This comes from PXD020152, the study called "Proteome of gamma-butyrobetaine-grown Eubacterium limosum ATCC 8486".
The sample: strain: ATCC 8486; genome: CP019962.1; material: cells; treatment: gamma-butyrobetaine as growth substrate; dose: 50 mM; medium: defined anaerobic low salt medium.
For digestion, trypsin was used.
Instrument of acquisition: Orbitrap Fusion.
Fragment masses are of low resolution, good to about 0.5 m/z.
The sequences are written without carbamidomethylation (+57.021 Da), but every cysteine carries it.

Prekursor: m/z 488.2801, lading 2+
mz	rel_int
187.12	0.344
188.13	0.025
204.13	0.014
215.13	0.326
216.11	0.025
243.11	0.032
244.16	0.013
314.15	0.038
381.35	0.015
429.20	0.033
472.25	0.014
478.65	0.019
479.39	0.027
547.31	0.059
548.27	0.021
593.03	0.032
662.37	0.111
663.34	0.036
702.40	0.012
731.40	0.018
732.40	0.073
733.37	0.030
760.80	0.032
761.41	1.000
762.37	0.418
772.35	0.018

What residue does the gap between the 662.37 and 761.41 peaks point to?
The residue mass of valine (V) is 99.07, which matches the gap of 99.04.

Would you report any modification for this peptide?
No modification to report.

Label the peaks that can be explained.
y2 = 204.13, y5 = 547.31, y6 = 662.37, y7 = 761.41, b2 = 215.13, b3 = 314.15, b4 = 429.20, a2 = 187.12, p-H2O²⁺ = 479.39, y5 isotope = 548.27, y6 isotope = 663.34, y7 isotope = 762.37

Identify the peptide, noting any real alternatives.
1) TIVDPFVGK, 99%

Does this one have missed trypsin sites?
It has none.

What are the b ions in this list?
b2, b3 and b4.